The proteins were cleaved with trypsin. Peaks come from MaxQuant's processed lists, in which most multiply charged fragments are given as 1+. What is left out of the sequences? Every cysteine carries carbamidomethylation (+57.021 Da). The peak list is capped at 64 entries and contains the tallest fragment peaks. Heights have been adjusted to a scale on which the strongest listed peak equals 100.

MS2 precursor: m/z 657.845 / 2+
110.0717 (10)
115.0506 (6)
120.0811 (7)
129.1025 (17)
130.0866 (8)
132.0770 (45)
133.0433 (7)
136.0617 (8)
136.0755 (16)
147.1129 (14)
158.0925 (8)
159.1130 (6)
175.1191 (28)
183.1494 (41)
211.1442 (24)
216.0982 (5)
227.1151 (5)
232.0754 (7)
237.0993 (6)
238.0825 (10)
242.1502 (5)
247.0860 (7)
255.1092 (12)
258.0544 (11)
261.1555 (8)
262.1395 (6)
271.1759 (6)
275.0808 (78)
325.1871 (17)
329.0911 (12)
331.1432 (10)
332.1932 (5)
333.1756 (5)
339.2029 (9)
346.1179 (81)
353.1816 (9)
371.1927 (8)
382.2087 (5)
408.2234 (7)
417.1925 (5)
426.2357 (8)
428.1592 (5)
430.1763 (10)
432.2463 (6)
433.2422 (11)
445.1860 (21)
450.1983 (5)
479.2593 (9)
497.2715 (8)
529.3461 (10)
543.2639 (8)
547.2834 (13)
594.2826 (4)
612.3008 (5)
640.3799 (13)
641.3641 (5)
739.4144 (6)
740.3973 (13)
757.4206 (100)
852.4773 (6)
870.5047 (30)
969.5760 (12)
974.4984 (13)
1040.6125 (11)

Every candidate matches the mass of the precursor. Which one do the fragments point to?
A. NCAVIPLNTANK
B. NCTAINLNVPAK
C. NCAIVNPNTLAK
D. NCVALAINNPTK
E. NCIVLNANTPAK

A. b and y ions matched in the spectrum: 12 for A, 3 for B, 6 for C, 6 for D and 3 for E.

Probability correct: 99%
Fragment ions: 129.10: y1-H2O, 130.09: y1-NH3, 133.04: C(cam) immonium, 147.11: y1, 183.15: internal IP-CO, 211.14: internal IP, 216.10: internal NT, 232.08: internal CA, 247.09: a2, 258.05: b2-NH3, 261.16: y2, 275.08: b2, 325.19: internal PLN, 329.09: b3-NH3, 331.14: internal CAV, 332.19: y3, 346.12: b3, 417.19: a4, 426.24: internal PLNT, 428.16: b4-NH3, 433.24: y4, 445.19: b4, 497.27: internal PLNTA, 547.28: y5, 739.41: y7-H2O, 740.40: y7-NH3, 757.42: y7, 870.50: y8, 969.58: y9, 1040.61: y10